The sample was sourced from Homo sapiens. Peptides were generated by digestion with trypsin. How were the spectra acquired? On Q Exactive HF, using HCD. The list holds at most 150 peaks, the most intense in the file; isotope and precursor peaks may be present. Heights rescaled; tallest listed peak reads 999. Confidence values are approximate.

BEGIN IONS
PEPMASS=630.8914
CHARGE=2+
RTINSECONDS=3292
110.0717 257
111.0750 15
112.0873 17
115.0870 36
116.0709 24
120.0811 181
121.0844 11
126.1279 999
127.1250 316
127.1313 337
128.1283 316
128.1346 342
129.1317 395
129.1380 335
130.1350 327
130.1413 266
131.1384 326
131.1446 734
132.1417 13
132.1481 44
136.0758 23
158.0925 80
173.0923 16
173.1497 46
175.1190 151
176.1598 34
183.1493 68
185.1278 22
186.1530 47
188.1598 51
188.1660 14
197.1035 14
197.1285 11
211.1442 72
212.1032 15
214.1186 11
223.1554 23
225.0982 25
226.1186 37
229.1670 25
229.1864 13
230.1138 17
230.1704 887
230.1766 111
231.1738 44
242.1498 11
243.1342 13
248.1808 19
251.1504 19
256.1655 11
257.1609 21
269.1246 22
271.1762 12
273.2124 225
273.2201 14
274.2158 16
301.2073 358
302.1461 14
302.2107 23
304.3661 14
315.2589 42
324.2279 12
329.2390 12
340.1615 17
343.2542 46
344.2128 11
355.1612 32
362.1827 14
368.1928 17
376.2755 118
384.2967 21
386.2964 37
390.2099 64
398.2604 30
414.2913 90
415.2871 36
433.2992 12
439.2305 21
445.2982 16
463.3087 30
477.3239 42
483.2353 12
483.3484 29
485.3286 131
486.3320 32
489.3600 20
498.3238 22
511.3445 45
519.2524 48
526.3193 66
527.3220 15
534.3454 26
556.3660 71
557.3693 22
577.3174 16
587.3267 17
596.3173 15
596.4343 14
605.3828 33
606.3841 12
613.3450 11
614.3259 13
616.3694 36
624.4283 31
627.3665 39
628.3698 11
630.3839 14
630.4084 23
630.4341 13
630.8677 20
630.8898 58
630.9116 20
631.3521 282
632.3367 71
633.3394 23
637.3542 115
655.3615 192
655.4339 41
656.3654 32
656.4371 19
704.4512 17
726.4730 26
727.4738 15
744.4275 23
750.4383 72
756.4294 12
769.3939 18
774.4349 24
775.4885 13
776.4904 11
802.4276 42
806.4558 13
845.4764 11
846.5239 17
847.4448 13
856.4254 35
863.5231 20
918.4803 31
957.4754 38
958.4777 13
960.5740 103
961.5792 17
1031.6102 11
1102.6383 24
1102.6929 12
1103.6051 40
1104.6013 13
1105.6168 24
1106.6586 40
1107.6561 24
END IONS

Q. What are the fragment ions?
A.
- tag reporter, 126.1279
- tag reporter, 127.1250
- tag reporter, 127.1313
- tag reporter, 128.1283
- tag reporter, 128.1346
- tag reporter, 129.1317
- tag reporter, 129.1380
- tag reporter, 130.1350
- tag reporter, 130.1413
- tag reporter, 131.1384
- tag reporter, 131.1446
- tag reporter M+1, 132.1417
- tag reporter M+1, 132.1481
- intact tag, 230.1704
- intact tag M+1, 231.1738
- a1, 273.2124
- a1 M+1, 274.2158
- b1, 301.2073
- b1 M+1, 302.2107
- internal-PLI, 324.2279
- y1, 376.2755
- b2, 398.2604
- y2, 477.3239
- a3, 483.3484
- b3, 511.3445
- a4, 596.4343
- b4, 624.4283
- precursor²⁺, 630.8898
- y3, 637.3542
- y4, 750.4383
- y5, 863.5231
- y6, 960.5740
- y6 M+1, 961.5792

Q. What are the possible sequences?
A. {"[TMT6plex]-APLIC[Carbamidomethyl]TK[TMT6plex]": "very high, 99%"}

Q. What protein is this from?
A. Retinoic acid-induced protein 1 (RAI1, Q7Z5J4), residues 895 to 901.

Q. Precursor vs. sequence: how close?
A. Theoretical m/z = 630.8911, thus error = +0.4 ppm.

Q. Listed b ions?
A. b1, b2, b3 and b4.

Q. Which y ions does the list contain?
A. y1, y2, y3, y4, y5 and y6.